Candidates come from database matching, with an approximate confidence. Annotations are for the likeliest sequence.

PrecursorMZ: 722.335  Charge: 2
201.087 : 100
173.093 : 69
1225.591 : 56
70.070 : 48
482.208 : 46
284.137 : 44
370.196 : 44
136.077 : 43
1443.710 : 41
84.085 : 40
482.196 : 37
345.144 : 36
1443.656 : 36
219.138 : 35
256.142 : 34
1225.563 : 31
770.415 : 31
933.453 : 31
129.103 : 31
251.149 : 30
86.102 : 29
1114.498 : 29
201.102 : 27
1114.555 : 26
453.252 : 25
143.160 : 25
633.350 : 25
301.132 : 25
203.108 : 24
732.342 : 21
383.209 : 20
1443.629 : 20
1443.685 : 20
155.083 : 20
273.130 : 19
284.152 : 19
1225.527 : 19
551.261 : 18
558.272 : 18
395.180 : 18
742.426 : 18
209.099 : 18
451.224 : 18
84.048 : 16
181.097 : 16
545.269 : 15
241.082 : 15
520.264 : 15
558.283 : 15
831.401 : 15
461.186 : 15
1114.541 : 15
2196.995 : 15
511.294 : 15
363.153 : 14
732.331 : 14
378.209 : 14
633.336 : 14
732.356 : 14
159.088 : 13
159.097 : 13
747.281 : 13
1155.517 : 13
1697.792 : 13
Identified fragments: y2 +YY = 345.144, y3 +H = 482.208, y5 +HL = 732.342, y6 +V = 831.401, y8 +PW = 1114.541, b2 +AE = 201.087, y9-H2O = 1225.591, a2 = 173.093, p = 1443.656, int PWV = 383.209, int PWVH = 520.264, int PWVHL = 633.350, Y immonium = 136.077
Proposed sequence: AEEPWVHLHYY
Reliability: confident, 99%
Elemental formula: C70H90N16O18 | Monoisotopic mass: 1442.6619 Da | Explained intensity: 30% | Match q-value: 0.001 | Protein's organism: Homo sapiens | Measured neutral mass: 1442.655 Da

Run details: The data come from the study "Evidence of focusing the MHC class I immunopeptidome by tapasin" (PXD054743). Sample from Homo sapiens. Experimental condition: strain: LCL 721.220; material: B-lymphoblast cell line; genotype: HLA-B*44:02 with tapasin; extract: MHC class I immunoaffinity purified peptides, acid eluted; fraction: 3. These are peptides measured without any protease digest. Acquisition was done on TripleTOF 5600.